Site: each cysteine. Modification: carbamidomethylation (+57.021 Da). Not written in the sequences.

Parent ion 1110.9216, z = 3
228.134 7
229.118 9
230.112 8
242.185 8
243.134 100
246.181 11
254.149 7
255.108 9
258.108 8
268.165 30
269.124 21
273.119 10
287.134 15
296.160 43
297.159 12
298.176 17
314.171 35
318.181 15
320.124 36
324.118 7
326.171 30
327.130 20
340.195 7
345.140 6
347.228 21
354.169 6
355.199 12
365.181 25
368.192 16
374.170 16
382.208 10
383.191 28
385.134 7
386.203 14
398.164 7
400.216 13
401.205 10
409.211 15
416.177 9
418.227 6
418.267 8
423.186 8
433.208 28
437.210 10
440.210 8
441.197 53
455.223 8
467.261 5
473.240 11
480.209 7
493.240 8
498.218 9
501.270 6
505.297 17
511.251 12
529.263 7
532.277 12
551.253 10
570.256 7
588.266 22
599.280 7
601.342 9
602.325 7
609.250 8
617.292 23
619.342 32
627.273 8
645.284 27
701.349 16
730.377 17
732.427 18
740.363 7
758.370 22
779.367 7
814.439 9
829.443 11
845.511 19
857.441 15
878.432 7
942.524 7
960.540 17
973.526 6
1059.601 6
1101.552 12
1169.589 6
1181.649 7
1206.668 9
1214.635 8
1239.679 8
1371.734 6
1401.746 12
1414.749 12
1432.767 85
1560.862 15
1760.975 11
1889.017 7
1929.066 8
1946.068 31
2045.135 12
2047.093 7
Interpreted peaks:
- 246.181: y2
- 347.228: y3
- 418.267: y4
- 505.297: y5
- 619.342: y6
- 732.427: y7
- 845.511: y8
- 960.540: y9
- 1059.601: y10
- 1206.668: y11
- 1432.767: y13
- 1560.862: y14
- 1760.975: y16
- 1889.017: y18
- 1946.068: y19
- 973.526: y19(2+)
- 2045.135: y20
- 1181.649: y23(2+)
- 1401.746: y27(2+)
- 243.134: b2
- 314.171: b3
- 401.205: b4
- 529.263: b5
- 602.325: y6-17
- 942.524: y9-18
- 1414.749: y13-18
- 296.160: b3-18
- 383.191: b4-18
- 511.251: b5-18
- 228.134: IN internal
- 229.118: DI internal
- 242.185: LK internal
- 255.108: NSA-18 internal
- 269.124: ASQ-18 internal
- 273.119: NSA internal
- 287.134: ASQ internal
- 318.181: GFL internal
- 320.124: DGF internal
- 326.171: PDI internal
- 355.199: KPE internal
- 374.170: PEF internal
- 386.203: INSA internal
- 400.216: LASQ internal
- 433.208: IDGF internal
- 441.197: PDID internal
- 473.240: PEFV internal
- 498.218: PDIDG internal
- 588.266: PEFVD internal
- 645.284: PDIDGF internal
- 701.349: PEFVDI internal
Proposed sequence: ELASQPDIDGFLVGGASLKPEFVDIINSATVK, high
Molecular formula: C150H240N36O49
Calculated monoisotopic mass: 3329.7395 Da
Precursor error: +1.0 ppm
Bonds covered: 21 of 31

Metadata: Digested with trypsin. MS/MS fragmentation: HCD.